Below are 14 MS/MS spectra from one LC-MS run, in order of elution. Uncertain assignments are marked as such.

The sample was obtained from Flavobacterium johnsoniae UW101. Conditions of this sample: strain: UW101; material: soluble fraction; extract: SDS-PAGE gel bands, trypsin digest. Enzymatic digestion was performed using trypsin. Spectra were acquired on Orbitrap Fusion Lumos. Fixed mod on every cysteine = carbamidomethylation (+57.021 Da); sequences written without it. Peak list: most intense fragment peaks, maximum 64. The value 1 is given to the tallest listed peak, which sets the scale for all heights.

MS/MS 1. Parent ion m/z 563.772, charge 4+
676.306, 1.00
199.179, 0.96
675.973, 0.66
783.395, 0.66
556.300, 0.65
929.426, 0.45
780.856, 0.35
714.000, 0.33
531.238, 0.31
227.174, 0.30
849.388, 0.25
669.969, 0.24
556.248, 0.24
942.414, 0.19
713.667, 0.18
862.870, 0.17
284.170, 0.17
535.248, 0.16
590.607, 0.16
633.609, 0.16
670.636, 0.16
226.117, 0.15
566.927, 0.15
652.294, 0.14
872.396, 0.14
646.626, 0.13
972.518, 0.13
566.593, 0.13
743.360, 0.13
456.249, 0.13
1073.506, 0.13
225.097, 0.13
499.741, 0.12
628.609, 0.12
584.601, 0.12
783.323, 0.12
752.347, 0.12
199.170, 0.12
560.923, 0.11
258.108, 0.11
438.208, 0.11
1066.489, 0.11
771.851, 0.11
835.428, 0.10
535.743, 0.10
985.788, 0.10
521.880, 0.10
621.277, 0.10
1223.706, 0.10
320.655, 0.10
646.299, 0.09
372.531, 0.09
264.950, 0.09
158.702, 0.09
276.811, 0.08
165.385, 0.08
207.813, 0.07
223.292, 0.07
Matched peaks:
284.170 → y2 +HK
743.360 → y7
872.396 → y8 +E
929.426 → y9 +G
1066.489 → y10 +H
752.347 → y15++
780.856 → y16++ +G
849.388 → y17++ +H
566.593 → y17+++
942.414 → y19++ +DA
628.609 → y19+++
652.294 → y20+++ +A
675.973 → y21+++ +A
713.667 → y22+++ +L
227.174 → b2 +IL
771.851 → y16-H2O++
199.179 → a2
258.108 → int AAD
566.927 → y17+++ isotope
676.306 → y21+++ isotope
714.000 → y22+++ isotope
Putative peptide: ILAADAHGAHGTAHGESAE(+14.02)ASHK
P(correct): 65%

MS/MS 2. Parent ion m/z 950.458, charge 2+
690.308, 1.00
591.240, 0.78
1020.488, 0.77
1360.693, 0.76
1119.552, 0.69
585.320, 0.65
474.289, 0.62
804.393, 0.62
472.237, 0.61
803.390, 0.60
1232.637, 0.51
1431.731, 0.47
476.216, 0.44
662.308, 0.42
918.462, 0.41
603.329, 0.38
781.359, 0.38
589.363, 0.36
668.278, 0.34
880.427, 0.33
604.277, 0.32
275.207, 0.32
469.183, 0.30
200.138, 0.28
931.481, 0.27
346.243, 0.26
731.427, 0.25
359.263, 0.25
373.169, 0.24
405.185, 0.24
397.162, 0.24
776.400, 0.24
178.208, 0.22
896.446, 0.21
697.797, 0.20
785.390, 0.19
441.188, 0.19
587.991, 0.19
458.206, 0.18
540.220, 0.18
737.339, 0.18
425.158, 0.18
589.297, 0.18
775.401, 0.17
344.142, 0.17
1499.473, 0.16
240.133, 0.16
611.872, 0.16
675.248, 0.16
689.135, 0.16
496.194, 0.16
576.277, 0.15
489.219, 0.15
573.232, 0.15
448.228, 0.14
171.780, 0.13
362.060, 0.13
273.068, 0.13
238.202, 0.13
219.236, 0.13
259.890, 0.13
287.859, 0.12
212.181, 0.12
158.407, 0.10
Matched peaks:
275.207 → y2 +KK
346.243 → y3 +A
589.363 → y6 +TAA
1020.488 → y11
1119.552 → y12 +V
1232.637 → y13 +I
1360.693 → y15 +GA
1431.731 → y16 +A
469.183 → b4
540.220 → b5 +A
668.278 → b7 +GA
781.359 → b8 +I
880.427 → b9 +V
405.185 → b4-CH4SO
604.277 → b7-CH4SO
697.797 → b15-H2O++
441.188 → a4
918.462 → precursor-CH4SO++
Putative peptide: (+26.02)-TM(+15.99)GHAGAIVGGSDDTAAAKK
P(correct): 25%

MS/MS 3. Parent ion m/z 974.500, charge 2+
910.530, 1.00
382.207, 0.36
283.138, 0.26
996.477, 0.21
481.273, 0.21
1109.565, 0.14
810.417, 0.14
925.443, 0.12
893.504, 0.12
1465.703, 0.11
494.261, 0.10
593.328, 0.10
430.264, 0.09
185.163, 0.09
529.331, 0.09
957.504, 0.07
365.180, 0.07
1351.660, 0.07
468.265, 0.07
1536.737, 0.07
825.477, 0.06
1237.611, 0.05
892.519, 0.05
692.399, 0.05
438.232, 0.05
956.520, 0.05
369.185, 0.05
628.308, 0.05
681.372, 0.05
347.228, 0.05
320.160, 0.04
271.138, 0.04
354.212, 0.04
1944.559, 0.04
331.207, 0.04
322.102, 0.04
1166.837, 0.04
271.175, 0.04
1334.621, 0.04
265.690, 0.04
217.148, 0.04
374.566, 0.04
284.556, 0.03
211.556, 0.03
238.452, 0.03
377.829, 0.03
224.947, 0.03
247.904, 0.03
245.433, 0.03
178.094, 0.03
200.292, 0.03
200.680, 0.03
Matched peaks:
331.207 → y3 +GAR(+28.03)
468.265 → y4 +H
681.372 → y6 +NV
810.417 → y7 +E
925.443 → y8 +D
996.477 → y9 +A
1109.565 → y10 +L
1237.611 → y11 +Q
1351.660 → y12 +N
1465.703 → y13 +N
1536.737 → y14 +A
1334.621 → y12-NH3
185.163 → a2
271.138 → int AGAA
Putative peptide: VIAGAANNQLADENVHGAR(+28.03)
P(correct): 85%
Theoretical neutral mass: 1946.9922 Da; Intensity explained: 26%; Bond coverage: 11 of 18

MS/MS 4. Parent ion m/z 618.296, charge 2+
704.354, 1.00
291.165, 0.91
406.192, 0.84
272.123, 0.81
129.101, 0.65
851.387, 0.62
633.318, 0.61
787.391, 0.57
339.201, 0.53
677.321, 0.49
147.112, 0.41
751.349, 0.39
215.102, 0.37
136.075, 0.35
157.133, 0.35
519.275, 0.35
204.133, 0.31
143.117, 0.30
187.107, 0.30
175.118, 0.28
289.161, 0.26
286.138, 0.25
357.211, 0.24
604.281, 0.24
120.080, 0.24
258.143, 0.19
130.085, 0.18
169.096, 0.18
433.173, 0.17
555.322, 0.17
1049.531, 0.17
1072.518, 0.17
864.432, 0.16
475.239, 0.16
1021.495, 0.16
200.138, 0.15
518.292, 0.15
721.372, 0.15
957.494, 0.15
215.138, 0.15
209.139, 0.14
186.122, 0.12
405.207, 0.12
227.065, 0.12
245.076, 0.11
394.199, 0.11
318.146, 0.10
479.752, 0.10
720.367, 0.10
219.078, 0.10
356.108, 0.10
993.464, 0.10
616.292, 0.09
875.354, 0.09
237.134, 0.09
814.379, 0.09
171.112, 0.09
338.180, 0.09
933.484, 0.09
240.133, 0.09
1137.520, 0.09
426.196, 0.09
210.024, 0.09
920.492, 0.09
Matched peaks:
147.112 → y1 +K
204.133 → y2 +G
291.165 → y3 +S
406.192 → y4 +N(+0.98)
519.275 → y5 +L
633.318 → y6 +N
704.354 → y7 +A
851.387 → y8 +M(+15.99)
426.196 → y8++
1021.495 → y10 +GL
215.102 → b2 +VD
272.123 → b3 +G
129.101 → y1-H2O
130.085 → y1-NH3
186.122 → y2-H2O
616.292 → y6-NH3
787.391 → y8-CH4SO
394.199 → y8-CH4SO++
957.494 → y10-CH4SO
1072.518 → y11-CH4SO
187.107 → a2
143.117 → int GL-CO
171.112 → int GL
219.078 → int M(+15.99)A
286.138 → int DGL
318.146 → int GLM(+15.99)
433.173 → int DGLM(+15.99)
Putative peptide: VDGLM(+15.99)ANLN(+0.98)SGK
P(correct): 90%
Competing matches: VDGLM(+15.99)AN(+0.98)LNSGK (5%)
Theoretical neutral mass: 1234.5864 Da; Intensity explained: 59%; Bond coverage: 10 of 11

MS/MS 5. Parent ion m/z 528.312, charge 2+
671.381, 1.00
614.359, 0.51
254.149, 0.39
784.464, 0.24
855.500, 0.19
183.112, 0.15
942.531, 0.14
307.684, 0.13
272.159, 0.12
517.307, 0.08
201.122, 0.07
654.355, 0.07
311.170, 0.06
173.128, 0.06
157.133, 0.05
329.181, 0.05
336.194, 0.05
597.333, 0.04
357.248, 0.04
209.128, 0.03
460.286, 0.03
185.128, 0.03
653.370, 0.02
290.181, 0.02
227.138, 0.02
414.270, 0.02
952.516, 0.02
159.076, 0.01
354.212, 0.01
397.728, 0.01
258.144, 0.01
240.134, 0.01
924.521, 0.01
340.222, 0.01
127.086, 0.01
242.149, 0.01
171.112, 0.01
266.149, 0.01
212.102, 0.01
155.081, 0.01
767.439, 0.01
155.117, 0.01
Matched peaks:
290.181 → y2 +SR(+28.03)
460.286 → y4 +GL
517.307 → y5 +G
614.359 → y6 +P
307.684 → y6++
671.381 → y7 +G
336.194 → y7++
784.464 → y8 +L
855.500 → y9 +A
942.531 → y10 +S
201.122 → b2 +LS
272.159 → b3 +A
597.333 → y6-NH3
654.355 → y7-NH3
767.439 → y8-NH3
924.521 → y10-H2O
183.112 → b2-H2O
254.149 → b3-H2O
173.128 → a2
127.086 → int GP-CO
155.081 → int GP
157.133 → int AL-CO
159.076 → int SA
171.112 → int LG
185.128 → int AL
212.102 → int GPG
240.134 → int GLS-H2O
242.149 → int ALG
258.144 → int GLS
329.181 → int SALG
Putative peptide: LSALGPGGLSR(+28.03)
P(correct): 85%
Theoretical neutral mass: 1054.6135 Da; Intensity explained: 93%; Bond coverage: 8 of 10

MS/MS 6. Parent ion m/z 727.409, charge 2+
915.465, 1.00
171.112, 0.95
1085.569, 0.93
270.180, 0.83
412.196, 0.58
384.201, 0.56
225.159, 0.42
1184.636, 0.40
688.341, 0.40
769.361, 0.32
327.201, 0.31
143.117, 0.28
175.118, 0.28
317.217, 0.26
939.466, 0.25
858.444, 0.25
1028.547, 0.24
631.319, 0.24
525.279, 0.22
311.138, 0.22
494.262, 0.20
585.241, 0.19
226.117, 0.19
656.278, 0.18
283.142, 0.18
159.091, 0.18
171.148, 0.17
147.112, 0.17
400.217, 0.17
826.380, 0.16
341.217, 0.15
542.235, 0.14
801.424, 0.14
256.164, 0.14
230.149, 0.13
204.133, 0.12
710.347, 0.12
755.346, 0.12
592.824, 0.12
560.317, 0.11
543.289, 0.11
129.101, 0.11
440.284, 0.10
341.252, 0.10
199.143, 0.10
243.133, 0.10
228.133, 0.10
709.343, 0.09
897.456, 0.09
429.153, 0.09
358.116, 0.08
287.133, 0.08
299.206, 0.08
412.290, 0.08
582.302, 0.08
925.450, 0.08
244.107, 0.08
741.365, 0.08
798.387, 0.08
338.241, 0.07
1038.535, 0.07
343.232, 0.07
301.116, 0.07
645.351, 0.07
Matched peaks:
147.112 → y1 +K
494.262 → y4 +M(+31.99)AI
631.319 → y5 +H
688.341 → y6 +G
801.424 → y7 +L
858.444 → y8 +G
915.465 → y9 +G
1028.547 → y10 +L
1085.569 → y11 +G
543.289 → y11++
1184.636 → y12 +V
592.824 → y12++
171.112 → b2 +VA
270.180 → b3 +V
129.101 → y1-H2O
645.351 → b14-H2O++
143.117 → a2
171.148 → int VV-CO
199.143 → int VV
228.133 → int GLG
256.164 → int VVG
327.201 → int AVVG
341.217 → int LGGL
358.116 → int GHM(+31.99)
429.153 → int GHM(+31.99)A
Putative peptide: VAVVGLGGLGHM(+31.99)AIK
P(correct): 90%
Theoretical neutral mass: 1452.8123 Da; Intensity explained: 54%; Bond coverage: 11 of 14

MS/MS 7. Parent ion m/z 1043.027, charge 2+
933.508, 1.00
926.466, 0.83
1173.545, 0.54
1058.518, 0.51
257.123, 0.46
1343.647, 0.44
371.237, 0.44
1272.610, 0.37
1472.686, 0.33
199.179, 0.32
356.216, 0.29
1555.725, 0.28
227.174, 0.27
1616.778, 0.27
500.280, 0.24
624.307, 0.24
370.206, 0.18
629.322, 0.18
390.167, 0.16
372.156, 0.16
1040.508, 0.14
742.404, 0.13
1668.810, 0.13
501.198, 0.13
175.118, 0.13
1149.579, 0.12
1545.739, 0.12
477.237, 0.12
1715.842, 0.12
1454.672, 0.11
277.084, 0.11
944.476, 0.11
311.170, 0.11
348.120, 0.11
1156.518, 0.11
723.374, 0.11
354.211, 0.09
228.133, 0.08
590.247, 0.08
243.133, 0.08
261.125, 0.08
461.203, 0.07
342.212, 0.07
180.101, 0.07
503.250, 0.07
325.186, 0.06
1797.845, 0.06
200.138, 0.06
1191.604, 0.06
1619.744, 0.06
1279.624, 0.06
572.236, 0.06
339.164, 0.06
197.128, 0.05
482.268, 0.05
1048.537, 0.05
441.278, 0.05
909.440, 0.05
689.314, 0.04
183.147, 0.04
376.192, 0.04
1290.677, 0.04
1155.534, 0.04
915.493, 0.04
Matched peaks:
175.118 → y1 +R
376.192 → y3 +SN
477.237 → y4 +T
624.307 → y5 +F
723.374 → y6 +V
933.508 → y8 +PI
1048.537 → y9 +D
1149.579 → y10 +T
1545.739 → y14
1616.778 → y15 +A
1715.842 → y16 +V
257.123 → b3 +GAQ
370.206 → b4 +L
915.493 → y8-H2O
342.212 → a4
339.164 → int AD(-18.01)GL
Putative peptide: GAQLVAD(-18.01)GLETDPIVFTSNR
P(correct): 55%
Competing matches: GAQLVADGLE(-18.01)TDPIVFTSNR (30%)

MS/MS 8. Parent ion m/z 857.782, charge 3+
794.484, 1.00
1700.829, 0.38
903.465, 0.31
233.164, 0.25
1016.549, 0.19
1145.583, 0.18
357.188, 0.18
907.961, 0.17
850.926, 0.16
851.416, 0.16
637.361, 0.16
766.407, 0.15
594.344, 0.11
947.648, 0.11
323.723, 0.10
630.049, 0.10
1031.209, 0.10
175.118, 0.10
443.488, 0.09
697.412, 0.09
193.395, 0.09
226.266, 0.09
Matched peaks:
637.361 → y5
766.407 → y6 +E
903.465 → y7 +H
1016.549 → y8 +L
1145.583 → y9 +E
1700.829 → y14
850.926 → y14++
357.188 → b4-H2O
233.164 → a2
Putative peptide: IFGGGGGVILPSEIEELHEYGITR(+28.03)
P(correct): 30%

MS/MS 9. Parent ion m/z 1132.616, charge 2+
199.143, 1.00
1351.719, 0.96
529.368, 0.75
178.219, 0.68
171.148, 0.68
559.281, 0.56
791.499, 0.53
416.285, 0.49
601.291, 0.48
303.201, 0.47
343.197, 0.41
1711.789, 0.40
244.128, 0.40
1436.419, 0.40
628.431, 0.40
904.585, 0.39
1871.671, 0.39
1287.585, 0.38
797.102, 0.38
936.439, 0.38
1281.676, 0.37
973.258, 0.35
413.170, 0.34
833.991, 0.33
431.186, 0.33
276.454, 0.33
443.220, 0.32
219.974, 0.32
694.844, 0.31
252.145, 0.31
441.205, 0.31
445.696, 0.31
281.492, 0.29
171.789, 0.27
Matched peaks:
303.201 → y3 +GVK
416.285 → y4 +L
529.368 → y5 +L
628.431 → y6 +V
791.499 → y7 +Y
904.585 → y8 +L
1351.719 → y12
199.143 → b2 +VV
171.148 → a2
244.128 → int VSG
343.197 → int VVSG
Putative peptide: VVVSGAGSAAIACTDLYVLLGVK via the M+1 peak
P(correct): 90%
Theoretical neutral mass: 2262.2294 Da; Intensity explained: 43%; Bond coverage: 8 of 22

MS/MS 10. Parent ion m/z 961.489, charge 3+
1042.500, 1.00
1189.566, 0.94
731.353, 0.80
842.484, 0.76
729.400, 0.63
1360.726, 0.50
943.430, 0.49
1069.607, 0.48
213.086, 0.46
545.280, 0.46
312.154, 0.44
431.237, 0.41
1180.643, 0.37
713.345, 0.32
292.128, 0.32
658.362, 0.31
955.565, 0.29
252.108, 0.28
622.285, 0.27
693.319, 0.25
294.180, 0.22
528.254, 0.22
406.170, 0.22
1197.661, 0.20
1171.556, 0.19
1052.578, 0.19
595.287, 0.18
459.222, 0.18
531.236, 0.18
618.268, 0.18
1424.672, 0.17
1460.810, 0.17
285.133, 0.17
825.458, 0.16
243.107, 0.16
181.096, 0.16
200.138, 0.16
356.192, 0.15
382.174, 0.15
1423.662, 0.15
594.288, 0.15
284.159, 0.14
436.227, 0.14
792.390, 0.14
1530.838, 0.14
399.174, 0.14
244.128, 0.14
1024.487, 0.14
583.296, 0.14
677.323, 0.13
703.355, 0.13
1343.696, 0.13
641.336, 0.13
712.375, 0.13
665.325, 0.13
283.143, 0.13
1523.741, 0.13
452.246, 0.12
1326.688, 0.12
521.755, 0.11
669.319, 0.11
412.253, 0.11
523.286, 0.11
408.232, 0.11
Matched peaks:
294.180 → y2 +FK
431.237 → y3 +H
545.280 → y4 +N
658.362 → y5 +I
729.400 → y6 +A
842.484 → y7 +I
955.565 → y8 +I
1069.607 → y9 +N
1197.661 → y10 +Q
1360.726 → y11 +Y
1530.838 → y13 +AV
244.128 → b2 +KD
531.236 → b5 +N(+0.98)AT
618.268 → b6 +S
731.353 → b7 +I
943.430 → b9 +PD
1042.500 → b10 +V
521.755 → b10++
1189.566 → b11 +F
595.287 → b11++
1423.662 → b13 +YA
528.254 → y4-NH3
641.336 → y5-NH3
712.375 → y6-NH3
825.458 → y7-NH3
1052.578 → y9-NH3
1180.643 → y10-NH3
1343.696 → y11-NH3
713.345 → b7-H2O
1024.487 → b10-H2O
1171.556 → b11-H2O
703.355 → a7
213.086 → int PD
243.107 → int QN
252.108 → int NH
285.133 → int HF
292.128 → int YQ
312.154 → int PDV
356.192 → int QNI
382.174 → int FYA
399.174 → int NHF
406.170 → int YQN
412.253 → int NIIA
436.227 → int AINH
459.222 → int PDVF
622.285 → int PDVFY
693.319 → int PDVFYA
1424.672 → b13 isotope
Putative peptide: KDN(+0.98)ATSIPDVFYAVYQNIIAINHFK
P(correct): 95%
Theoretical neutral mass: 2881.4650 Da; Intensity explained: 87%; Bond coverage: 19 of 24

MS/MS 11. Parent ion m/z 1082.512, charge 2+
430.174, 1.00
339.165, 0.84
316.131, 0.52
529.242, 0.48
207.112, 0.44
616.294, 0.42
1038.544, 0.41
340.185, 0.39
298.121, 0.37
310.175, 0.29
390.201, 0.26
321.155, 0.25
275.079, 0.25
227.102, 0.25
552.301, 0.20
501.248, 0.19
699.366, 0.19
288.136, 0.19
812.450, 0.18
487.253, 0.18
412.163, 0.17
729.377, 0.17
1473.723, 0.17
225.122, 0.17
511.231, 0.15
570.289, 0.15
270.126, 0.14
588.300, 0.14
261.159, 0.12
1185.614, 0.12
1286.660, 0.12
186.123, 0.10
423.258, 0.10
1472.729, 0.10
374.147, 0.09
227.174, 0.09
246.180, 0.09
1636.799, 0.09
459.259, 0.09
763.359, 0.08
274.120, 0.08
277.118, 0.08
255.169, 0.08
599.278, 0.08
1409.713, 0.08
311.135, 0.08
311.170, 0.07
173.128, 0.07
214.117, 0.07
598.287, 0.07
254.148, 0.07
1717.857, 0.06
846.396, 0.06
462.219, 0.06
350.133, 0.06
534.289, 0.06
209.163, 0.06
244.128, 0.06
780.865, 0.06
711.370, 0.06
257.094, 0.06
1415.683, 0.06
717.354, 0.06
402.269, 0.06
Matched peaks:
310.175 → y2 +YK
423.258 → y3 +I
552.301 → y4 +E
699.366 → y5 +F
812.450 → y6 +L
1038.544 → y8 +PE
1185.614 → y9 +F
1286.660 → y10 +T
1472.729 → y12 +GE
316.131 → b2 +(+42.01)-LC
430.174 → b3 +N
529.242 → b4 +V
534.289 → y4-H2O
298.121 → b2-H2O
412.163 → b3-H2O
511.231 → b4-H2O
288.136 → a2
501.248 → a4
186.123 → int NV-CO
214.117 → int NV
227.102 → int PE
261.159 → int LF
275.079 → int CN
277.118 → int FE
340.185 → int PEL
350.133 → int YGE
374.147 → int CNV
390.201 → int ELF
487.253 → int FPEL
616.294 → int PELFE
729.377 → int PELFEI
1473.723 → y12 isotope
Putative peptide: (+42.01)-LCNVYGETFPELFEIYK
P(correct): 85%
Theoretical neutral mass: 2163.0234 Da; Intensity explained: 66%; Bond coverage: 12 of 16

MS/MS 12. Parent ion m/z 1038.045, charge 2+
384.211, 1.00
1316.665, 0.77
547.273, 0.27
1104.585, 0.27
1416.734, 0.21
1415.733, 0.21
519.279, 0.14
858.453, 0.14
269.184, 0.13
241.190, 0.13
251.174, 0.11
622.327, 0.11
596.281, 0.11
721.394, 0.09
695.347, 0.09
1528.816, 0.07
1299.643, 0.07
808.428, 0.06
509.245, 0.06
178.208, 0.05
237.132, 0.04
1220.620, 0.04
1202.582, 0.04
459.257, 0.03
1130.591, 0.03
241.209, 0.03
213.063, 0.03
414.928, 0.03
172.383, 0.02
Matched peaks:
509.245 → y4
622.327 → y5 +L
721.394 → y6 +V
858.453 → y7 +H
1104.585 → y9 +FV
1316.665 → y11 +PD
1415.733 → y12 +V
1528.816 → y13 +I
269.184 → b2 +(+42.01)-LL
384.211 → b3 +D
547.273 → b4 +Y
1202.582 → y10-NH3
1299.643 → y11-NH3
251.174 → b2-H2O
241.190 → a2
519.279 → a4
237.132 → int VH
596.281 → int PDFVH
695.347 → int PDFVHV
1416.734 → y12 isotope
Putative peptide: (+42.01)-LLDYIVPDFVHVLYNGR
P(correct): 85%
Theoretical neutral mass: 2074.0888 Da; Intensity explained: 93%; Bond coverage: 10 of 16

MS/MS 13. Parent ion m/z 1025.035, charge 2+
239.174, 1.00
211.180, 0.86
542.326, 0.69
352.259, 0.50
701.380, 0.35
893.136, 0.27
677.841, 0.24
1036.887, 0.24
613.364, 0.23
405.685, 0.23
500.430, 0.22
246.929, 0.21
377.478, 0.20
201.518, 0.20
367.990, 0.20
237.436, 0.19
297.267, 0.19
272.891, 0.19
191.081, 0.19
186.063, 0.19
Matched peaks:
542.326 → y5
613.364 → y6 +A
239.174 → b2 +(+26.02)-IV
352.259 → b3 +I
701.380 → b6 +FSD
211.180 → a2
Putative peptide: (+26.02)-IVIFSDLAEQMYAPNAIK
P(correct): 40%

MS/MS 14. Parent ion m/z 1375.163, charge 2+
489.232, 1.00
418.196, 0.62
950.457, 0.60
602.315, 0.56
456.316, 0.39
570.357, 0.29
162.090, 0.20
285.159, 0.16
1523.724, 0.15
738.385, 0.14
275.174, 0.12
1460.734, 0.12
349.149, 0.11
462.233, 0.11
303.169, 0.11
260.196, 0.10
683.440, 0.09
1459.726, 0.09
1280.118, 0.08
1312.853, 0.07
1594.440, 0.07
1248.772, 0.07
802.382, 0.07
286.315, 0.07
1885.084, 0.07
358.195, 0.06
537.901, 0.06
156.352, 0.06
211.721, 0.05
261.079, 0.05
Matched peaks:
260.196 → y2 +LK
456.316 → y4 +PV
570.357 → y5 +N
683.440 → y6 +I
1523.724 → y14
303.169 → b2 +(+42.01)-FI
418.196 → b3 +D
489.232 → b4 +A
602.315 → b5 +L
950.457 → b8 +YNA
1459.726 → y14-CH4SO
285.159 → b2-H2O
162.090 → a1
275.174 → a2
349.149 → int YNA
462.233 → int ALYN
1460.734 → y14-CH4SO isotope
Putative peptide: (+42.01)-FIDALYNAYIGSDASM(+15.99)FEINPVLK
P(correct): 40%